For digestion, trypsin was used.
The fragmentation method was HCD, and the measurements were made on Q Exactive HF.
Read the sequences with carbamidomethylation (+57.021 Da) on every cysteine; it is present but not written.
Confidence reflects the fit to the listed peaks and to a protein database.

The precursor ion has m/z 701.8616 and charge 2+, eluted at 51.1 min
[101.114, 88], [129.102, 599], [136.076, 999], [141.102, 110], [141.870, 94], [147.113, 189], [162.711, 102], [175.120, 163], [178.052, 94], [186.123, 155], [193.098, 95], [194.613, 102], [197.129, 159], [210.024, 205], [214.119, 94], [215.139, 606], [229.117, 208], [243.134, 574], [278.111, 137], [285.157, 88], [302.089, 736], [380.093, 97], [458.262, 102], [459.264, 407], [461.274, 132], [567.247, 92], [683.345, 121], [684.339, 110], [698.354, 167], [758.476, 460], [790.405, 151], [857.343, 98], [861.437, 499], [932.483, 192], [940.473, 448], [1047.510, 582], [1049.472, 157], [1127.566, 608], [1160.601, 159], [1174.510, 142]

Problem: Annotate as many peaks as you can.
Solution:
- 147.113: y1 +K
- 461.274: y5
- 790.405: y8 +NNT
- 861.437: y9 +A
- 932.483: y10 +A
- 1047.510: y11 +D
- 1160.601: y12 +I
- 243.134: b2 +EI
- 129.102: y1-18
- 215.139: a2

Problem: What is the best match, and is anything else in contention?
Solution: EIIDAANNTGASVK
Match confidence: almost certain, 99%
Alternative assignments: -

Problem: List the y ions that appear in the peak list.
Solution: y1, y5, y8, y9, y10, y11 and y12.

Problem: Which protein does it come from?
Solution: Small ribosomal subunit protein uS7 (rpsG, A0A3S6QYM7, Liquorilactobacillus nagelii), residues 123 to 136 (other genes whose proteins hold it: 1).

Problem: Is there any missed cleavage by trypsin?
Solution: No missed sites.